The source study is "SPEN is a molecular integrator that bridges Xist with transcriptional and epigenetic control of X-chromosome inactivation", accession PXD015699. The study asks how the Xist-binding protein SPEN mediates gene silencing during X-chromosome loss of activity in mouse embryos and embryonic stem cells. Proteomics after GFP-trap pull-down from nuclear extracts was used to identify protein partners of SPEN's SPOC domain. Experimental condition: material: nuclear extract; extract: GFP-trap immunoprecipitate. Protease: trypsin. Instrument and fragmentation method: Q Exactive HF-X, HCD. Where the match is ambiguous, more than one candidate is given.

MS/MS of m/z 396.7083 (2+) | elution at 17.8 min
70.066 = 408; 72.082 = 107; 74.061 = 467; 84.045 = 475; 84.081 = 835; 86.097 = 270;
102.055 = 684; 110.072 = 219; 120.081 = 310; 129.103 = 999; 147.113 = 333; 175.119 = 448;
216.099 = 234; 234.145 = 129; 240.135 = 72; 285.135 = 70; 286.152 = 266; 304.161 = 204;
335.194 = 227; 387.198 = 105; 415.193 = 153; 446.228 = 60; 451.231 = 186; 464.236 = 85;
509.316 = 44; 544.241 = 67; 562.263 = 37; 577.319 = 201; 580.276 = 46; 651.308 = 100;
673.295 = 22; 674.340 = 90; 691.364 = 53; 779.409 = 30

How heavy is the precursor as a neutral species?
The m/z less the proton mass (1.00728), all multiplied by 2, is 791.402 Da.

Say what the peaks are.
74.061,a1
84.045,imm E-H2O
84.081,imm K-NH3
86.097,imm L/I
102.055,imm E
129.103,y1-H2O
147.113,y1
216.099,b2
234.145,y2
335.194,y3
446.228,y4-H2O
464.236,y4
577.319,y5
674.340,y6-NH3
691.364,y6

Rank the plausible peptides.
TNLETSK - firm, 99%